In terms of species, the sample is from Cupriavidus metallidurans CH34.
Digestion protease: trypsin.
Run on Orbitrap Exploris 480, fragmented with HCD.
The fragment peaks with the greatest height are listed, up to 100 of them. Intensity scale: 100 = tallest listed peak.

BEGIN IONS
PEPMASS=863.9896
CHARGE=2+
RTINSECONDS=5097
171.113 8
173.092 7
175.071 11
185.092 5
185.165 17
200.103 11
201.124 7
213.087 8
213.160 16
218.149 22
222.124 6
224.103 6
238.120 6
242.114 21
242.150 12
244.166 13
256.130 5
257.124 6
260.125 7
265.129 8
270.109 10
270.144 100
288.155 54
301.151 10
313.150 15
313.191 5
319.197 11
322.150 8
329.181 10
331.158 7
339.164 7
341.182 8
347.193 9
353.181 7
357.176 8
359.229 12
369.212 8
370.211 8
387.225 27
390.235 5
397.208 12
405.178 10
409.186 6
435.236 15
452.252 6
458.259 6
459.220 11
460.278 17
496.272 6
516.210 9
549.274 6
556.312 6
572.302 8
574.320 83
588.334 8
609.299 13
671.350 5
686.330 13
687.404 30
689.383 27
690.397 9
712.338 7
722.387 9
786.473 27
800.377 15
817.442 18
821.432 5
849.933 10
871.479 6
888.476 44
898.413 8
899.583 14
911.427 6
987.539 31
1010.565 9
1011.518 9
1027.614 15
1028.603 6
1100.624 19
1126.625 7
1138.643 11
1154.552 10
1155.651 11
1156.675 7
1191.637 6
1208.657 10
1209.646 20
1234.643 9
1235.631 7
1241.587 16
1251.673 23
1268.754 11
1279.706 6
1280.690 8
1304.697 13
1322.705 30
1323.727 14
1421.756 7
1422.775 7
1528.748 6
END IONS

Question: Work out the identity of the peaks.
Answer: 218.15 (y2 +AK); 319.20 (y3 +T); 390.24 (y4 +A); 574.32 (y6 +PS); 687.40 (y7 +L); 786.47 (y8 +V); 1027.61 (y10 +QI); 1268.75 (y12 +LQ); 260.13 (b3 +AST); 331.16 (b4 +A); 459.22 (b5 +Q); 572.30 (b6 +L); 201.12 (y2-NH3); 556.31 (y6-H2O); 1138.64 (y11-NH3); 690.40 (y13-NH3++); 242.11 (b3-H2O); 313.15 (b4-H2O); 238.12 (internal PSA-H2O); 256.13 (internal PSA); 301.15 (internal TAQ); 357.18 (internal PSAT); 369.21 (internal LPSA); 370.21 (internal QLQ)

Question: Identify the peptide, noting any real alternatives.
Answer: ASTAQLQQIVLPSATAK
Conf.: 99%

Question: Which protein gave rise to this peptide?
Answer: PilY1, Type IV fimbrial biogenesis protein (Signal peptide) (pilY1, Q1LBC8), residues 220 to 236.

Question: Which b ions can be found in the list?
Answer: b3, b4, b5 and b6.

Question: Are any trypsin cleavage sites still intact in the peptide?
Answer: Zero missed sites.

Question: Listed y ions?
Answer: y2, y3, y4, y6, y7, y8, y10 and y12.